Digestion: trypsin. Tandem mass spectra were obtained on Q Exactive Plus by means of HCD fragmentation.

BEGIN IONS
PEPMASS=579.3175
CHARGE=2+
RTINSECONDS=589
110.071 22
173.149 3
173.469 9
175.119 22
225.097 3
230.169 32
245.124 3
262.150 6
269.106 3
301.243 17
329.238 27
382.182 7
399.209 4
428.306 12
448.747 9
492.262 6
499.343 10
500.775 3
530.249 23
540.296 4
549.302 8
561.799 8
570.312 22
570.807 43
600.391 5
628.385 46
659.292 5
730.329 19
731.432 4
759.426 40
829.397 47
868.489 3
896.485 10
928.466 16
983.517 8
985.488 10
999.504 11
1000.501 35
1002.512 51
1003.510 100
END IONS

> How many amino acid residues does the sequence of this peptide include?
Length: 8 residues.

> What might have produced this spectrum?
[TMT6plex]-VVAEMHSR (99%)

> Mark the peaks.
175.119 y1, 262.150 y2, 399.209 y3, 530.249 y4, 659.292 y5, 730.329 y6, 829.397 y7, 329.238 b1, 428.306 b2, 499.343 b3, 628.385 b4, 759.426 b5, 896.485 b6, 448.747 b6²⁺, 983.517 b7, 492.262 b7²⁺, 245.124 y2-NH3, 382.182 y3-NH3, 301.243 a1, 600.391 a4, 731.432 a5, 868.489 a6, 570.312 parent-H2O²⁺, 570.807 parent-NH3²⁺, 225.097 int. HS, 269.106 int. MH, 110.071 immonium H, 230.169 tag ion

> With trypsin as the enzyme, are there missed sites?
No missed sites.

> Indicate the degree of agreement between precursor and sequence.
The computed m/z is 579.3186; the error is therefore -1.8 ppm.